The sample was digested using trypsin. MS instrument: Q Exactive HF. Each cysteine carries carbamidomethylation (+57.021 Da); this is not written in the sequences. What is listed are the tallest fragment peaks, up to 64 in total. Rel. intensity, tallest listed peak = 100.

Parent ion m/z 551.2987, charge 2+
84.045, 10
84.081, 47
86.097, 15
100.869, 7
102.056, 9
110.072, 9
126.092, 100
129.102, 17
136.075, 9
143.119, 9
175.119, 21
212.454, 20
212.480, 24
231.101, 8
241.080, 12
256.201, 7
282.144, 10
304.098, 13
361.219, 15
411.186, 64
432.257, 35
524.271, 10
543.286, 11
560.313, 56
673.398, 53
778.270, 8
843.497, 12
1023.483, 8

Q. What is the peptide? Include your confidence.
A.
  EEK[Acetyl]LQASVR: very high

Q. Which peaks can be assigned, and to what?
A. y1 175.12; y3 361.22; y4 432.26; y5 560.31; y6 673.40; y7 843.50; y5-NH3 543.29; b2-H2O 241.08; b3-H2O 411.19; b4-H2O 524.27; a1 102.06; a2 231.10; immonium E-H2O 84.05; immonium L/I 86.10; immonium K(ac)-NH3 126.09; immonium K(ac) 143.12

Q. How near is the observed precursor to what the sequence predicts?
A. Calculation gives m/z 551.2986, hence an error of +0.2 ppm.